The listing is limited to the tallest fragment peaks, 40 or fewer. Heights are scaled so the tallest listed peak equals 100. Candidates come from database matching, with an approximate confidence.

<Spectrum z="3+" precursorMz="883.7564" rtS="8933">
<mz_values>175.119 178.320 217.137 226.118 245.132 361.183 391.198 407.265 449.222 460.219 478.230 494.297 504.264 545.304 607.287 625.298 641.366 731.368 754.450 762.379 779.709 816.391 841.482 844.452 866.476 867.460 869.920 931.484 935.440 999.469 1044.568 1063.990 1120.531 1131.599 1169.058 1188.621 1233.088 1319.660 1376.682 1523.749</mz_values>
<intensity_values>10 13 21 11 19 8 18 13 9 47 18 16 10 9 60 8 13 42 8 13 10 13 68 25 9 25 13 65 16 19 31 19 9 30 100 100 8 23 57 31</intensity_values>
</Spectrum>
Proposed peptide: SPQPLEQMLENMFVGRPAGNYDR
ID confidence: highly likely
Alternatives: n/a
Molecular formula: C114H177N33O36S2
Precursor mass error: -0.1 ppm
Intensity explained: 22%
Backbone bonds with an ion: 8 of 22
Labelled peaks: {"175.119": "y1", "226.118": "internal PAG", "762.379": "b7-H2O", "779.709": "y20+++", "869.920": "y15++", "935.440": "y16++", "999.469": "y17++", "1063.990": "y18++", "1120.531": "y19++", "1169.058": "y20++", "1233.088": "y21++"}

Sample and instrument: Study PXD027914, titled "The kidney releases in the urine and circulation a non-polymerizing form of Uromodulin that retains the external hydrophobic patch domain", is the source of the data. The sample: organism: Homo sapiens; method: Orbitrap Fusion Lumos, trypsin digest, EThcD. Peptides were produced with trypsin as the protease. The fragments were produced by HCD.